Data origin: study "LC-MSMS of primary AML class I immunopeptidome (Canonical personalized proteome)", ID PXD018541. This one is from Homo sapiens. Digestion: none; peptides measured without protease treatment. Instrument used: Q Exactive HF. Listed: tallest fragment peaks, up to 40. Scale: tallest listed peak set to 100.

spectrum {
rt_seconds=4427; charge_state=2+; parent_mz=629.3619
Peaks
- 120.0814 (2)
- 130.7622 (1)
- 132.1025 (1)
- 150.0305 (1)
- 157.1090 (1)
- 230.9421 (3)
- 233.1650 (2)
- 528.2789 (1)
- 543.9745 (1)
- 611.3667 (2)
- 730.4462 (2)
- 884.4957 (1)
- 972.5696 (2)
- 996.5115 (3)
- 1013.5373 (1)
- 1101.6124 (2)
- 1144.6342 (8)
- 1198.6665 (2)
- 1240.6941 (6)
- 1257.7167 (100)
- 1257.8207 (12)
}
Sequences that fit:
- RELETVRELL: fairly confident
PTMs: none | Molecular formula: C54H96N16O18 | Intensity explained: 74% | Bond coverage: 6 of 9 | Source protein: Talin-1 (TLN1, Q9Y490) | Position in protein: 1368-1377
Fragment assignments: 132.1025 -> y1, 528.2789 -> b4, 730.4462 -> y6, 884.4957 -> b7, 972.5696 -> y8, 996.5115 -> b8-NH3, 1013.5373 -> b8, 1101.6124 -> y9, 1257.7167 -> precursor